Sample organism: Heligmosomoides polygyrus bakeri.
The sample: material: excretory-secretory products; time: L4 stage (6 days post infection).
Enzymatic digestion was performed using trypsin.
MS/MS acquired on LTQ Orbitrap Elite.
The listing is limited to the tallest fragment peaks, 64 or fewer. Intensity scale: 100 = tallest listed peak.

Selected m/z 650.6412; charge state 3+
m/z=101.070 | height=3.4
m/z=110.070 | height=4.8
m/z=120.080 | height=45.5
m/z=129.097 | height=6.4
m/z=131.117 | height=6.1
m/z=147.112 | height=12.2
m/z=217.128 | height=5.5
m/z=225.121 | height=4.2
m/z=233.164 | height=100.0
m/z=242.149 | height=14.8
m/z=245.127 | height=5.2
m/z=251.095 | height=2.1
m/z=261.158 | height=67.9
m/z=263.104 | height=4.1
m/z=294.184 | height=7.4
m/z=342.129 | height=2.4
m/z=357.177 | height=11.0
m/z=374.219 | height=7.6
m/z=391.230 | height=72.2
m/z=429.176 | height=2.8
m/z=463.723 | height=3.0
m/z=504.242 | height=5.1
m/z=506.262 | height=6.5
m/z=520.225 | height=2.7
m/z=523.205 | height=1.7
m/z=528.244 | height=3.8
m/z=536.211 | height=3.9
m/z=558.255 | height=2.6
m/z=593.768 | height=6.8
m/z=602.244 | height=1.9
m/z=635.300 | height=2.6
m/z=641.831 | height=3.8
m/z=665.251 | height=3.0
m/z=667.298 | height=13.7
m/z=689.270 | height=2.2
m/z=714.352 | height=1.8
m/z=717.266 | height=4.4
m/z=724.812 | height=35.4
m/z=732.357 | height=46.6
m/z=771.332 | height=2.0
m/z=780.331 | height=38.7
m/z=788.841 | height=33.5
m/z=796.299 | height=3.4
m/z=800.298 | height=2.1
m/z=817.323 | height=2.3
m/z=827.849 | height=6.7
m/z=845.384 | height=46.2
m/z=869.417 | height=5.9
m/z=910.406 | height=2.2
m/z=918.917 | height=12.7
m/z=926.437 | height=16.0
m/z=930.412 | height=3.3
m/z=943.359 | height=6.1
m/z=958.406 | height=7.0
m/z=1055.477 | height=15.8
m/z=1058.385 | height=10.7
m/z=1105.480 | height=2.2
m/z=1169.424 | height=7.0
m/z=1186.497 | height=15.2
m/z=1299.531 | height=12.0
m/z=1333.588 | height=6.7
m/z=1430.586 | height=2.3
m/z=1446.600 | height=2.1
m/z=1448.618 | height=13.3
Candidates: {"LFLQDFMEGHPEDPFK": "99%"}
Molecular formula: C91H128N20O26S | Theoretical neutral mass: 1948.9029 Da | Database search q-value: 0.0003 | Residues whose order the peaks leave open: none
Matched peaks:
immonium Q 101.070
immonium H 110.070
immonium F 120.080
y1 147.112
a2 233.164
int LQ 242.149
int PF 245.127
b2 261.158
int DF 263.104
y2 294.184
int PED 342.129
int LQD 357.177
y3 391.230
y8++ 463.723
int FLQD 504.242
y4 506.262
y9++ 528.244
y10++ 593.768
y5 635.300
y11++ 667.298
y6-H2O 714.352
y12++ 724.812
y6 732.357
y13++ 788.841
y14++ 845.384
y7 869.417
y15-NH3++ 910.406
y15++ 918.917
y8 926.437
y9 1055.477
y11 1333.588
y12 1448.618